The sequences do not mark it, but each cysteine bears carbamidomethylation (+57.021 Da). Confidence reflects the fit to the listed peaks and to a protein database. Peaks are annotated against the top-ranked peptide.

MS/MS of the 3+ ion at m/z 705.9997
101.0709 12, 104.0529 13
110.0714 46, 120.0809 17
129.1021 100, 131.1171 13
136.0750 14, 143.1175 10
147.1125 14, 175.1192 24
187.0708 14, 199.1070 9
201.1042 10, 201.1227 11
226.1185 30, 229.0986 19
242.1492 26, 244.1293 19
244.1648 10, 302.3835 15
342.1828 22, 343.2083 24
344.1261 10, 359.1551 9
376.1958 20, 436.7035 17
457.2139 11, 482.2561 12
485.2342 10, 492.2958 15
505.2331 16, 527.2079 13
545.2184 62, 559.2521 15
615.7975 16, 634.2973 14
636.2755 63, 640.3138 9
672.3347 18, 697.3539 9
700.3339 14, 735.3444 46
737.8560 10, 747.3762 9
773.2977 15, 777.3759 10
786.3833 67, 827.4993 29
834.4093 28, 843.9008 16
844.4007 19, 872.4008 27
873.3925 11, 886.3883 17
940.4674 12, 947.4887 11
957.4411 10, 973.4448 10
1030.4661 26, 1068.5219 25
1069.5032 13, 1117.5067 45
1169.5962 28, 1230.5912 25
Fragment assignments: 175.1192 [y1 +R] | 376.1958 [y4 +GSG] | 505.2331 [y5 +E] | 636.2755 [y6 +M] | 735.3444 [y7 +V] | 872.4008 [y8 +H] | 436.7035 [y8++] | 973.4448 [y9 +T] | 1030.4661 [y10 +G] | 1117.5067 [y11 +S] | 559.2521 [y11++] | 1230.5912 [y12 +L] | 615.7975 [y12++] | 672.3347 [y13++ +L] | 737.8560 [y14++ +M] | 786.3833 [y15++ +P] | 843.9008 [y16++ +D] | 187.0708 [b2 +[+27.9949]-SA] | 545.2184 [b5 +DKD] | 773.2977 [b7 +PM] | 886.3883 [b8 +L] | 777.3759 [y15-H2O++] | 527.2079 [b5-H2O] | 1069.5032 [b10-NH3] | 700.3339 [precursor-NH3+++] | 201.1042 [int PM-CO] | 201.1227 [int LS] | 229.0986 [int PM] | 244.1293 [int DK] | 342.1828 [int PML] | 344.1261 [int DPM] | 359.1551 [int DKD] | 457.2139 [int DPML] | 104.0529 [imm(M)] | 110.0714 [imm(H)] | 844.4007 [y16++ isotope] | 873.3925 [y8 isotope]
Sequences that fit:
* [+27.9949]-SADKDPMLLSGTHVMEGSGR (prob. 60%)
* S[+27.9949]ADKDPMLLSGTHVMEGSGR (prob. 25%)
The fragments leave the site open.
Precursor neutral mass: 2114.977 Da

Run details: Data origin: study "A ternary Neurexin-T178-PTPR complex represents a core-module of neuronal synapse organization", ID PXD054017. Species listed for the study: Mus musculus and Rattus norvegicus. Digest: trypsin. The fragmentation method was HCD.